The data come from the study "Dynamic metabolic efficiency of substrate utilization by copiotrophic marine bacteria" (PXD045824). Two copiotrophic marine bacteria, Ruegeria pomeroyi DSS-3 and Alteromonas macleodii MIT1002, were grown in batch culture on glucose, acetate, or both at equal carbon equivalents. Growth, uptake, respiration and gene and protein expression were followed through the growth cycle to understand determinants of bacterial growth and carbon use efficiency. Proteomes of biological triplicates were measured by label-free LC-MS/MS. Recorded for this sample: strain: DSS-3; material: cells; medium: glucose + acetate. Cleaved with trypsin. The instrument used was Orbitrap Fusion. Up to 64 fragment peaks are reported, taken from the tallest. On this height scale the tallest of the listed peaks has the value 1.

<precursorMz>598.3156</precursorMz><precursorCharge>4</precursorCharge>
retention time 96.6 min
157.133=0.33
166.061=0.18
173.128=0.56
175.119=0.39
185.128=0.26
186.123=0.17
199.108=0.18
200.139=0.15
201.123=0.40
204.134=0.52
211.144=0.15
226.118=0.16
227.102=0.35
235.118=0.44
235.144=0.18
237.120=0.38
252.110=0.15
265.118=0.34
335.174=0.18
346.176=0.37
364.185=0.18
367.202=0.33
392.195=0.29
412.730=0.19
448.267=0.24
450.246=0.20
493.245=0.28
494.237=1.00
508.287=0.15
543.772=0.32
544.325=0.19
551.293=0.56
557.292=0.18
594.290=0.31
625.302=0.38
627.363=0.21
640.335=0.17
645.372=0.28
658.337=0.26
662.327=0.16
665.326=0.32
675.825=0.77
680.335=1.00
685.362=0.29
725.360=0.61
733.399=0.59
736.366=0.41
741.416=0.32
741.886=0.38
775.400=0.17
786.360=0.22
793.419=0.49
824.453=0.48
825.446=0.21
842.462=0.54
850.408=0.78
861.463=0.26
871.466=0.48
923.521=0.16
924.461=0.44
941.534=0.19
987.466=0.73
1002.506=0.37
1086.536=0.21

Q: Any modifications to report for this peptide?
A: None to report.

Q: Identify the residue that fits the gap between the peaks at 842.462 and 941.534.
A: Spacing 99.072 -> valine (V), residue mass 99.068.

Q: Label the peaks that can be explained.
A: {"204.134": "y2", "335.174": "y3", "392.195": "y4", "493.245": "y5", "594.290": "y6", "665.326": "y7", "736.366": "y8", "850.408": "y9", "987.466": "y10", "494.237": "y10++", "1086.536": "y11", "543.772": "y11++", "625.302": "y12++", "675.825": "y13++", "725.360": "y14++", "185.128": "b2", "741.416": "b7", "842.462": "b8", "941.534": "b9", "186.123": "y2-H2O", "824.453": "b8-H2O", "412.730": "b8-H2O++", "923.521": "b9-H2O", "157.133": "a2", "173.128": "TV-CO internal", "200.139": "AK internal", "201.123": "TV internal", "252.110": "HN internal", "265.118": "TY internal", "346.176": "VTY-H2O internal", "364.185": "VTY internal"}

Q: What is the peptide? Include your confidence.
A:
1. LAKLEGETVVTYVHNAATTGMGK (99%)

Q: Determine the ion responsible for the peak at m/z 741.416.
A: m/z 741.416 is b7: the first 7 residues (LAKLEGE), charge 1+.

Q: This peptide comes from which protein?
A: Elongation factor Ts (tsf, Q5LRZ5, Ruegeria pomeroyi), residues 138 to 160.